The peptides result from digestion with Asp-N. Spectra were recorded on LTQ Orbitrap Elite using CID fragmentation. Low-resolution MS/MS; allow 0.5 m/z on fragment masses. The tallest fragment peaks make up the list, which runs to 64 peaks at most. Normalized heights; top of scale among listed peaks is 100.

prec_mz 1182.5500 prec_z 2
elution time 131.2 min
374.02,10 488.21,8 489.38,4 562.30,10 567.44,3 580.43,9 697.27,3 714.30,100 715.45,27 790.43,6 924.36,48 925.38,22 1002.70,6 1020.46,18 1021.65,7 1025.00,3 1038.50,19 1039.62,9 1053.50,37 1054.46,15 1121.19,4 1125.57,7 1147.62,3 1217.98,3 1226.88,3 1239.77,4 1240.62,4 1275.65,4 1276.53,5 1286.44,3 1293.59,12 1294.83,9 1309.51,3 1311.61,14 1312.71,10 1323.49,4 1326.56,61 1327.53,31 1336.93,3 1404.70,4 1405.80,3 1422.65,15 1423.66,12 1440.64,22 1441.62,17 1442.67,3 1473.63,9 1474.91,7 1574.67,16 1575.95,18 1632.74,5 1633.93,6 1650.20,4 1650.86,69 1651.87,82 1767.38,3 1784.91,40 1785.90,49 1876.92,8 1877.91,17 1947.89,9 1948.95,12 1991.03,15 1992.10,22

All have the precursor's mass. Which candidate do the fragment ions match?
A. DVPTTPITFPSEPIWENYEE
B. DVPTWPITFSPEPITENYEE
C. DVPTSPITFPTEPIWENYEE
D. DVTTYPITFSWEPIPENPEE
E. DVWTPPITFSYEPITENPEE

D fits best.

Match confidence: very strong
Peaks accounted for:
374.02	y3 +PEE
488.21	y4 +N
714.30	y6 +PE
924.36	y8 +PI
1053.50	y9 +E
1326.56	y11 +SW
1473.63	y12 +F
1574.67	y13 +T
1784.91	y15 +PI
1947.89	y16 +Y
580.43	b5
790.43	b7 +PI
1038.50	b9 +TF
1125.57	b10 +S
1311.61	b11 +W
1440.64	b12 +E
1650.86	b14 +PI
1876.92	b16 +PE
1991.03	b17 +N
697.27	y6-NH3
1309.51	y11-NH3
562.30	b5-H2O
1020.46	b9-H2O
1293.59	b11-H2O
1422.65	b12-H2O
1632.74	b14-H2O
715.45	y6 M+1
925.38	y8 M+1
1021.65	b9-H2O M+1
1039.62	b9 M+1
1054.46	y9 M+1
1312.71	b11 M+1
1327.53	y11 M+1
1423.66	b12-H2O M+1
1441.62	b12 M+1
1651.87	b14 M+1
1785.90	y15 M+1
1948.95	y16 M+1
1992.10	b17 M+1